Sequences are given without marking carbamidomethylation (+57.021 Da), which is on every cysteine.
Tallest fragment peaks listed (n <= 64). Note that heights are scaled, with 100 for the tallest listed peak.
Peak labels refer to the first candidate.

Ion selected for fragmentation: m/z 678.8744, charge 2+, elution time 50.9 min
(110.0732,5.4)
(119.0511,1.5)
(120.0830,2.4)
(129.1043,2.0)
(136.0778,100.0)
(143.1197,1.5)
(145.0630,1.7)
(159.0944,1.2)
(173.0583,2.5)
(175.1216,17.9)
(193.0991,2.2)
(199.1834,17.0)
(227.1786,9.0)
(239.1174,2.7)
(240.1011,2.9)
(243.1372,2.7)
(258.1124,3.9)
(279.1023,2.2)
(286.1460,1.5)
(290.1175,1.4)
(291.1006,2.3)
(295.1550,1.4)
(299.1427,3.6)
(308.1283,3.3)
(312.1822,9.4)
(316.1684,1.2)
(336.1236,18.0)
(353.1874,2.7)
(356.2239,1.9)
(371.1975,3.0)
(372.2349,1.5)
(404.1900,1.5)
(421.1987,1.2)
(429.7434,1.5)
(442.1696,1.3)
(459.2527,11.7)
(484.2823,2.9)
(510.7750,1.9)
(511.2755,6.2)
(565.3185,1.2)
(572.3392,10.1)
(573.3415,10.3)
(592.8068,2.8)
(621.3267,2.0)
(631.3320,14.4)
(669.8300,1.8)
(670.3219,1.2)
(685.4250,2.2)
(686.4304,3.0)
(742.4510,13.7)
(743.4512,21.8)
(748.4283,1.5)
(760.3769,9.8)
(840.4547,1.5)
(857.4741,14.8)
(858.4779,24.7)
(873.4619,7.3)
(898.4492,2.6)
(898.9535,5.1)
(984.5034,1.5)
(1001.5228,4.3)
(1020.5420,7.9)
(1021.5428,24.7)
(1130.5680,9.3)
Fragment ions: 175.1216 (y1), 199.1834 (a2), 631.3320 (y5), 760.3769 (y6), 1130.5680 (y9), 227.1786 (b2), 873.4619 (y7), 1001.5228 (y8), 371.1975 (internal-IEQ), 484.2823 (b4), 353.1874 (internal-IEQ-H2O), 356.2239 (b3), 984.5034 (y8-NH3), 316.1684 (y5^2)
Assignment: IIEQIEPLMDR (almost certain)
Explained intensity: 22% | Bond coverage: 6 of 10 | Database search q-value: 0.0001 | Protein match: Nuclease SbcCD subunit D (sbcD, A0A2X0QUS5) | Organism: Brochothrix thermosphacta | Residues the ladder does not order: P7-D10

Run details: Recorded for this sample: material: bacterial cells; medium: meat simulation medium; time: exponential growth phase. Digestion of the proteins employed trypsin. These are HCD spectra acquired on Q Exactive HF-X.